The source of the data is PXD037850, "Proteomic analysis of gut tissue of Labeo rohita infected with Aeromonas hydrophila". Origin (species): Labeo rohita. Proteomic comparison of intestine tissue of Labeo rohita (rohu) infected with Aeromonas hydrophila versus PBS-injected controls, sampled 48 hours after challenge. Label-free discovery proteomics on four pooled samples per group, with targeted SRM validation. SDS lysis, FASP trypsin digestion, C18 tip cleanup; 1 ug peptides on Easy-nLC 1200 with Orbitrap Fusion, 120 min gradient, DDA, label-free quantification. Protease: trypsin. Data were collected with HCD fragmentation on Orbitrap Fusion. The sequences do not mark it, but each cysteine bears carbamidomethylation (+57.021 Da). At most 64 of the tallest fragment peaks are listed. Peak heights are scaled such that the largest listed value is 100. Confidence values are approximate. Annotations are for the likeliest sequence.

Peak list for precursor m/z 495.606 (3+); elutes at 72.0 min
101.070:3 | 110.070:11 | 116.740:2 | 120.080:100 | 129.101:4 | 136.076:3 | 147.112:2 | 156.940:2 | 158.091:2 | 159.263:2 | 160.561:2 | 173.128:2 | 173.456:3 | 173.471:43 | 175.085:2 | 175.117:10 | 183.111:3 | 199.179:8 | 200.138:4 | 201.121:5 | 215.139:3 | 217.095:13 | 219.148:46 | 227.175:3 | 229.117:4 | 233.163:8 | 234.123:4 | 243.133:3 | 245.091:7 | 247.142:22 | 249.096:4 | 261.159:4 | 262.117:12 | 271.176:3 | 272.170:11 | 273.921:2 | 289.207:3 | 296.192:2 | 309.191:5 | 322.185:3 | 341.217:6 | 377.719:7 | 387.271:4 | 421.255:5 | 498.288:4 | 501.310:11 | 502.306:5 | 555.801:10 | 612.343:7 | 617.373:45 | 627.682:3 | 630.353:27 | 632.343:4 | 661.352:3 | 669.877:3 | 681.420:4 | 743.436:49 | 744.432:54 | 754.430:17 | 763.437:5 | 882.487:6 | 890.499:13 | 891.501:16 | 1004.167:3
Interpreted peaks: y1 at 175.117, y2 at 322.185, y3 at 421.255, y5 at 617.373, y5++ at 309.191, y6 at 754.430, y6++ at 377.719, y7 at 882.487, y8++ at 498.288, y9++ at 555.801, y10++ at 612.343, b2 at 262.117, y1-NH3 at 158.091, y4-H2O at 502.306, b2-NH3 at 245.091, a2 at 234.123, Q immonium at 101.070, H immonium at 110.070, F immonium at 120.080
Match: FNIDLQHPVVFR
P(correct): 99%
Modified residues: none
Bond coverage: 9 of 11
Taxon: Labeo rohita
Measured neutral mass: 1483.796 Da
Residues the ladder does not order: F1-N2, P8-V9